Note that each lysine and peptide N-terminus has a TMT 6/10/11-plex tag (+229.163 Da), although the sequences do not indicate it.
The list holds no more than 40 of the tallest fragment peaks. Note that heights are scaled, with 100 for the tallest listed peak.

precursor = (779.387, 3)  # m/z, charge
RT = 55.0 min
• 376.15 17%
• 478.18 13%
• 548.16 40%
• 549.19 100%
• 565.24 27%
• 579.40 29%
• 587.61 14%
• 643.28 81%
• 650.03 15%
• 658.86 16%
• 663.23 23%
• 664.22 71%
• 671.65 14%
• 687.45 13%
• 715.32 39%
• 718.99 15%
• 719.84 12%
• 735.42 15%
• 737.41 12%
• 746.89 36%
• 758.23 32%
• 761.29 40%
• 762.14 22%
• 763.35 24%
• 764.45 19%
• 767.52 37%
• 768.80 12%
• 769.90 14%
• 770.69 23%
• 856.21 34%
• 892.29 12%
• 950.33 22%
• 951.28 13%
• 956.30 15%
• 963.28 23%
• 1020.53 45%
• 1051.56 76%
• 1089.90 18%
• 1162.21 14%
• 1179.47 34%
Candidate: YAVSELAGHQTSAESWGTGR (prob. 90%)
Modified residues: only the fixed ones
Molecular formula: C98[13C]4H155N28[15N]O34
Calculated monoisotopic mass: 2335.1396 Da
Matched intensity: 39%
Bonds covered: 8 of 19
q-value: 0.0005
Protein match: Large ribosomal subunit protein uL4 (RPL4, P36578)
Location: 52-71
Organism: Homo sapiens
Neutral mass: 2335.139 Da
Order not shown by the fragments: Y1-L6, A13-E14, S15-R20
Peak identities: y(6) at 663.23; y(9) at 950.33; y(10) at 1051.56; y(11) at 1179.47; y(12) 2+ at 658.86; y(13) 2+ at 687.45; b(6) at 892.29; b(8) at 1020.53; b(9) 2+ at 579.40; b(10) 2+ at 643.28; b(12) 2+ at 737.41; b(5)-H2O at 761.29; b(5)-H2O isotope at 762.14; y(9) isotope at 951.28

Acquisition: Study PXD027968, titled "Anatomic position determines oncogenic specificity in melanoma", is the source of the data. The sample material stems from Homo sapiens. Sample details: strain: WM3918; material: melanoma cells; genotype: CRKL overexpression; extract: anti-V5 immunoprecipitation; multiplexed groups: V5-tagged CRKL bait (6 replicates) and untagged CRKL control (5 replicates). The digestion used trypsin. Precursors were fragmented using CID; instrument: Orbitrap Fusion Lumos. MS2 resolution: low (0.5 m/z tolerance).